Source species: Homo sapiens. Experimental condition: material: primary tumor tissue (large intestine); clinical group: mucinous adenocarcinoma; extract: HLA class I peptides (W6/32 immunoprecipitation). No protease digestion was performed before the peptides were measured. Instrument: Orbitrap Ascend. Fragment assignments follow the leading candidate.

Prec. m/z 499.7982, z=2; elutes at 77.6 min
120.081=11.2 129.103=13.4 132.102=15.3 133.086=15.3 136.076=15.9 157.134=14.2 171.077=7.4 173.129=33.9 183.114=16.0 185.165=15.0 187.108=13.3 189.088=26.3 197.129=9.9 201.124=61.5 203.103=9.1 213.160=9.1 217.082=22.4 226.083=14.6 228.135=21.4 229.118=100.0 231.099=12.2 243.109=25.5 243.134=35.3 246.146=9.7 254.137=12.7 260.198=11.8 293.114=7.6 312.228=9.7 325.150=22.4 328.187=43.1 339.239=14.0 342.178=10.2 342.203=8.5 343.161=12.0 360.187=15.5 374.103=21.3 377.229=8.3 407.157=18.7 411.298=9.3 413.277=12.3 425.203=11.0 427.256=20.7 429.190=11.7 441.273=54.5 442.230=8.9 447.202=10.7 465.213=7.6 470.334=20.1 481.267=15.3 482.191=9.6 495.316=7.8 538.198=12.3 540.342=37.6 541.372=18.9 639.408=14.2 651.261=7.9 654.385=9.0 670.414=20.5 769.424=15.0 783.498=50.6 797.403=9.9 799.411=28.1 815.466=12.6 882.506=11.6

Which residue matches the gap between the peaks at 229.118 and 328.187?
The difference is 99.069, which corresponds to valine (V), residue mass 99.068.

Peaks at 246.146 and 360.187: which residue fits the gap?
The gap is 114.041, which matches asparagine (N), residue mass 114.043.

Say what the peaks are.
| m/z | ion |
|---|---|
| 246.146 | y_2 |
| 360.187 | y_3 |
| 229.118 | b_2 |
| 328.187 | b_3 |
| 441.273 | b_4 |
| 540.342 | b_5 |
| 639.408 | b_6 |
| 228.135 | y_2-H2O |
| 342.178 | y_3-H2O |
| 343.161 | y_3-NH3 |
| 442.230 | y_4-NH3 |
| 654.385 | y_6-NH3 |
| 201.124 | a_2 |
| 413.277 | a_4 |
| 312.228 | int VIV |
| 342.203 | int EVI |
| 411.298 | int VIVV |

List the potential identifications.
VEVIVVNQV
Probability correct: 0.99
Close rivals: none found

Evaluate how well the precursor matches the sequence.
Calculated m/z: 499.7977; error: +1.1 ppm.

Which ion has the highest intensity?
The ion observed at m/z 229.118 is b_2. It represents the first 2 residues (VE), charge 1+.

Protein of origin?
A-kinase anchor protein 1, mitochondrial (AKAP1, Q92667), residues 710 to 718.

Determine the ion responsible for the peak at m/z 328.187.
mz=328.187; ion=b_3; description=the first 3 residues (VEV), charge 1+